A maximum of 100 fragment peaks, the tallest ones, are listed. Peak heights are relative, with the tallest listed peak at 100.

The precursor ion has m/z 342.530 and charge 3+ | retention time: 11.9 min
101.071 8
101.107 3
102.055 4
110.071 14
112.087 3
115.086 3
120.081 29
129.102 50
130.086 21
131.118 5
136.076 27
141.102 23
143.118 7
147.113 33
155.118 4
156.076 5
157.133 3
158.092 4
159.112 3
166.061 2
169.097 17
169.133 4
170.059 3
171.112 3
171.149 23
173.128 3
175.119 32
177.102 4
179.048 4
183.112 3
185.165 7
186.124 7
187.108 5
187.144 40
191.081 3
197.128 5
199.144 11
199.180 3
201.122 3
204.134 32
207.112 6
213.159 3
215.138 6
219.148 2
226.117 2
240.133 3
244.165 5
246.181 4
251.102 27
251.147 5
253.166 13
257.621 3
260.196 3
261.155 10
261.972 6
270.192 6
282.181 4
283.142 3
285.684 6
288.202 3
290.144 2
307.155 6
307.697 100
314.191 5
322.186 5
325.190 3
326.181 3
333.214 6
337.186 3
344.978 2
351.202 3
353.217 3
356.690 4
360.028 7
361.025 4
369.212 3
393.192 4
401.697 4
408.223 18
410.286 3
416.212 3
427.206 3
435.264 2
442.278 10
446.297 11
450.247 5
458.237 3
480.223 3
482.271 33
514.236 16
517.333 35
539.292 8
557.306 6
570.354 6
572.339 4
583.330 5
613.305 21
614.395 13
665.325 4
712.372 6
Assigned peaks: y1 +R = 175.119 | y2 +D = 290.144 | y3 +H = 427.206 | y4 +S = 514.236 | y4++ = 257.621 | y5 +V = 613.305 | y5++ = 307.155 | y6 +V = 712.372 | y6++ = 356.690 | b2 +TL = 215.138 | y1-NH3 = 158.092 | b2-H2O = 197.128 | a2 = 187.144 | imm H = 110.071 | imm R-NH3 = 112.087
Possible identities:
  TLVVVSHDR, 99%
PTMs: none | Formula: C44H76N14O14 | Monoisotopic mass: 1024.5665 Da | Matched intensity: 17% | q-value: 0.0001 | From protein: ABC transporter F family member 4 (ABCF4, Q9M1H3) | Taxon: Arabidopsis thaliana | Measured neutral mass: 1024.568 Da
Another precursor seems to contribute: APALSVK (2+, m/z 343.22): y1 = 147.113 | b2 = 169.097 | b3 = 240.133 | y2 = 246.181 | y3 = 333.214 | b4 = 353.217 | y4 = 446.297 | y5 = 517.333

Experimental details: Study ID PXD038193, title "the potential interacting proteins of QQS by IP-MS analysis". The sample was prepared from Arabidopsis thaliana. The sample was digested using trypsin. Spectra were acquired by HCD fragmentation; the instrument was LTQ.